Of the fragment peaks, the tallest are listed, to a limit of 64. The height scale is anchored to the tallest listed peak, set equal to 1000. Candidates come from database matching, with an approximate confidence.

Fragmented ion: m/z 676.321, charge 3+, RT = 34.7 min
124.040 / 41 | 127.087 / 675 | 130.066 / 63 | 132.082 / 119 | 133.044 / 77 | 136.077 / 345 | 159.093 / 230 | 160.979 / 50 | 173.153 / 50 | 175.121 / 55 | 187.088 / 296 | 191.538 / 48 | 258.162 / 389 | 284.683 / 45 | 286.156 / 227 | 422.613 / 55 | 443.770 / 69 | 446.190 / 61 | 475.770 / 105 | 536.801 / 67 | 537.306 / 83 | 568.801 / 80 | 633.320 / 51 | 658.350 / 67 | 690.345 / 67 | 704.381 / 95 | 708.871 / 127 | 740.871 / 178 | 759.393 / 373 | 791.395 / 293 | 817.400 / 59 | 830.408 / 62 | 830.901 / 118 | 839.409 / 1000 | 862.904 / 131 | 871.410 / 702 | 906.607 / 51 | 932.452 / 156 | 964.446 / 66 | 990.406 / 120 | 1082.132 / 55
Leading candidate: VWC[Carbamidomethyl]TTNEGEPM[Oxidation]RIVYR [99%]
Mods: carbamidomethylation on C3 and oxidation on M11; Theoretical neutral mass: 2025.9401 Da; Matched intensity: 71%; Bonds covered: 9 of 15; Observed mass: 2025.941 Da; Residues whose order the peaks leave open: G8-E9, P10-Y15
What each peak is:
* 133.044 = Imm-C(cam)
* 136.077 = Imm-Y
* 159.093 = Imm-W
* 175.121 = y(1)
* 258.162 = a(2)
* 286.156 = b(2)
* 443.770 = y(7)-CH4SO++
* 446.190 = b(3)
* 475.770 = y(7)++
* 536.801 = y(9)-CH4SO++
* 537.306 = y(9)-CH4SO++ M+1
* 568.801 = y(9)++
* 633.320 = y(10)++
* 658.350 = y(11)-CH4SO++
* 690.345 = y(11)++
* 708.871 = y(12)-CH4SO++
* 740.871 = y(12)++
* 759.393 = y(13)-CH4SO++
* 791.395 = y(13)++
* 839.409 = y(14)-CH4SO++
* 862.904 = y(14)-NH3++
* 871.410 = y(14)++
* 932.452 = y(15)-CH4SO++
* 964.446 = y(15)++

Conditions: Digest: trypsin. Note that the data were acquired on Orbitrap Exploris 480 with HCD fragmentation.